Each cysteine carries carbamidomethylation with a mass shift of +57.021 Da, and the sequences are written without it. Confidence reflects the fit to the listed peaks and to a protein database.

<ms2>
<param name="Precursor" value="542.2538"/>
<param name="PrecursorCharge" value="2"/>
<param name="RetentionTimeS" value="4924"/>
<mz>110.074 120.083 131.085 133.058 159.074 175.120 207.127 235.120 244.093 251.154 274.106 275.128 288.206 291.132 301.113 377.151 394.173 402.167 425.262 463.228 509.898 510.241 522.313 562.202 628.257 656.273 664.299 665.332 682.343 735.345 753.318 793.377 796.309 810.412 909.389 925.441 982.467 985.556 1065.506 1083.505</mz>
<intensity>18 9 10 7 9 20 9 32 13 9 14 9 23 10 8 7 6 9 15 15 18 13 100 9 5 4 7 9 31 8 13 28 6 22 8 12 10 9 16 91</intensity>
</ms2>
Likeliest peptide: TGDQCPHLR
Est. probability: 99%
Mass error: +0.3 ppm; Share of listed intensity explained: 78%; Bond coverage: 8 of 8; Measured neutral mass: 1082.493 Da; Cleavage: one end was not made by the enzyme; Order not fixed by the main ion series: none
Matched peaks: 110.07 = imm. H, 131.09 = a2, 159.07 = b2, 175.12 = y1, 207.13 = int(PH-CO), 235.12 = int(PH), 244.09 = int(DQ), 251.15 = int(HL), 274.11 = b3, 288.21 = y2, 402.17 = b4, 425.26 = y3, 463.23 = y7 2+, 522.31 = y4, 562.20 = b5, 665.33 = y5-NH3, 682.34 = y5, 793.38 = y6-NH3, 796.31 = b7, 810.41 = y6, 909.39 = b8, 925.44 = y7, 982.47 = y8, 1083.51 = p

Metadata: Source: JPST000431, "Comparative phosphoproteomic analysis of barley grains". Experimental condition: organism: Hordeum vulgare; material: seed embryo; extract: phosphopeptide enrichment (HAMMOC). Protein cleavage by trypsin. The mass spectrometer used for acquisition was TripleTOF 5600.